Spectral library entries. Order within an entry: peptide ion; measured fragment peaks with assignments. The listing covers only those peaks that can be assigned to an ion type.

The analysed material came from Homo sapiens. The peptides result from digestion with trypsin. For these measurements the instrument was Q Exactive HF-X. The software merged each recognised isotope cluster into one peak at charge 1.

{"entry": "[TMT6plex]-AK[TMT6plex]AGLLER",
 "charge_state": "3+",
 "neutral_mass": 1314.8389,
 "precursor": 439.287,
 "peak_mz": [102.055, 112.087, 157.109, 158.092, 175.119, 230.170, 287.135, 301.207, 304.162, 365.255, 587.352, 630.471, 658.389, 658.464, 758.530, 786.524, 871.613, 899.608, 984.697, 1012.693, 1015.647, 1113.738, 1141.742, 1315.848],
 "rel_int": [7, 7, 2, 9, 56, 44, 3, 3, 2, 2, 4, 2, 4, 5, 3, 27, 27, 33, 6, 12, 4, 4, 9, 100],
 "annotation": ["imm E", "imm R-NH3", "y1-H2O", "y1-NH3", "y1", "tag ion", "y2-NH3", "b1", "y2", "b3++", "y5", "a2", "y6", "b2", "a4", "b4", "a5", "b5", "a6", "b6", "y7", "a7", "b7", "prec"]}
Confidence: 0.99